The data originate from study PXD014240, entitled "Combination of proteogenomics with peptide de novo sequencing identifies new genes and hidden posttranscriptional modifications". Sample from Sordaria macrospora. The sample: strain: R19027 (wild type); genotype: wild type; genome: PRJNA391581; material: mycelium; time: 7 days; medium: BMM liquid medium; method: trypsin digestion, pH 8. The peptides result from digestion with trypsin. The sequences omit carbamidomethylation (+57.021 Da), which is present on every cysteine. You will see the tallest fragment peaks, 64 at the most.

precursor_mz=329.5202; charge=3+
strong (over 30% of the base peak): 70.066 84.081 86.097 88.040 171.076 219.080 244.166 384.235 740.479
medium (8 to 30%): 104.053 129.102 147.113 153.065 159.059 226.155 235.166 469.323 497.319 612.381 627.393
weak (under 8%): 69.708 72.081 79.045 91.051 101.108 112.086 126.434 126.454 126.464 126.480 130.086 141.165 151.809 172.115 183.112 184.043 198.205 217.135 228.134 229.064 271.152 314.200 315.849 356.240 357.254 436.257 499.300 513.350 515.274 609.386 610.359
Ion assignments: {"y1": 147.11, "y2": 244.17, "y4": 513.35, "y5": 627.39, "y5^2": 314.20, "y6": 740.48, "y7^2": 436.26, "y1-H2O": 129.10, "y1-NH3": 130.09, "y2-H2O": 226.16, "b2-H2O": 229.06, "a1": 88.04, "a2": 219.08, "internal LN": 228.13, "internal NR": 271.15, "internal LNR": 384.24, "internal LNRI": 497.32, "internal MLNR": 515.27, "Imm-P": 70.07, "Imm-K-NH3": 84.08, "Imm-L/I": 86.10, "Imm-K": 101.11, "Imm-M": 104.05, "Imm-R-NH3": 112.09}
Best hit: DMLNRIPK, 99%
Mods: none | Mass error: +0.9 ppm | Share of listed intensity explained: 69% | Bond coverage: 6 of 7 | Species: Sordaria macrospora | Measured neutral mass: 985.539 Da